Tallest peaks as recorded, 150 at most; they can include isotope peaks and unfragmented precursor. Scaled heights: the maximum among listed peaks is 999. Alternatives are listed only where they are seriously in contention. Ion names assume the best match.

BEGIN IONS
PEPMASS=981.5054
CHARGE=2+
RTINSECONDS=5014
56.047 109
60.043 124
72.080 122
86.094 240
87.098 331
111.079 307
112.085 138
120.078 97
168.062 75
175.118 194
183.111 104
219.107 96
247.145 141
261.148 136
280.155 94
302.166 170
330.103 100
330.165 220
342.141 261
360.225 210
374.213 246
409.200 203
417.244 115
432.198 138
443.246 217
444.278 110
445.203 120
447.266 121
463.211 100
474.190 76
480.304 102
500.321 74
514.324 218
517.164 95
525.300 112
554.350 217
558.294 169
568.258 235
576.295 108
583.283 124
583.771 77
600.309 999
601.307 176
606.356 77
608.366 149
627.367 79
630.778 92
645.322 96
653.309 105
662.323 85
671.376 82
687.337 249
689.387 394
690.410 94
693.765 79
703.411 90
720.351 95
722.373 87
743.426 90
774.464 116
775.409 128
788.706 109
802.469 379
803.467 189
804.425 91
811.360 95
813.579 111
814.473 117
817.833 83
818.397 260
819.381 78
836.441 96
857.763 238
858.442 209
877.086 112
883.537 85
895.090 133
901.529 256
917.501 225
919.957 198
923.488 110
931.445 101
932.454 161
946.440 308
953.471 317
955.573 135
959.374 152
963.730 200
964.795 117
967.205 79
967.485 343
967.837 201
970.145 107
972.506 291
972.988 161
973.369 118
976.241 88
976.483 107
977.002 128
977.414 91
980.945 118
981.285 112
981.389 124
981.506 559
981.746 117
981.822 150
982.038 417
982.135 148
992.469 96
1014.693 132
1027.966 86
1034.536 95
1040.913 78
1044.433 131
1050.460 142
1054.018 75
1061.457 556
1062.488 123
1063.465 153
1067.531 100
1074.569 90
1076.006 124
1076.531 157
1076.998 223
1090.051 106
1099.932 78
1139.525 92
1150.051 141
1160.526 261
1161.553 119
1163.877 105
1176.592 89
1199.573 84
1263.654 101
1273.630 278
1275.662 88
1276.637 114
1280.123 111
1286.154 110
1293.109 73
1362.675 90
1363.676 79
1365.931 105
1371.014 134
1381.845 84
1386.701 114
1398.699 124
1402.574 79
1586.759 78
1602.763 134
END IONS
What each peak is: [(600.309, "y5"), (981.506, "parent++"), (1061.457, "y9"), (689.387, "b6"), (802.469, "b7"), (946.440, "y8"), (972.506, "parent-H2O++"), (1273.630, "y11"), (1160.526, "y10"), (818.397, "y7"), (901.529, "b8"), (687.337, "y6"), (374.213, "y3"), (86.094, "immonium L/I"), (330.165, "ISE internal"), (443.246, "ISEL internal"), (360.225, "b3"), (858.442, "y15++"), (175.118, "y1"), (803.467, "b7 M+1"), (601.307, "y5 M+1"), (558.294, "b5-H2O"), (972.988, "parent-NH3++"), (247.145, "b2"), (112.085, "immonium R-NH3"), (1602.763, "y14"), (1044.433, "y9-NH3"), (60.043, "immonium S"), (583.283, "y5-NH3"), (72.080, "immonium V"), (447.266, "b4"), (1386.701, "y12"), (576.295, "b5"), (120.078, "immonium F"), (1362.675, "b12"), (1275.662, "b11"), (883.537, "b8-H2O"), (671.376, "b6-H2O"), (1363.676, "b12 M+1")]
What it could be:
  VFISELLVDQMSPEAQR, 99%
Molecular formula: C86H140N22O28S; Theoretical neutral mass: 1960.9928 Da; Backbone bonds with an ion: 13 of 16; Protein: 2-oxoadipate dioxygenase/decarboxylase (L484_021088, W9R1L8); Location: 135-151; Precursor neutral mass: 1960.996 Da; Order not fixed by the main ion series: V1-F2, P13-E14, A15-Q16

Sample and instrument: Organism of origin: Morus alba. Experimental condition: material: suspension culture cells; extract: total protein, phenol extraction, tryptic digest. Peptides were generated by digestion with trypsin. The peptide ions were fragmented by CID; the mass spectrometer was 6550 iFunnel Q-TOF LC/MS.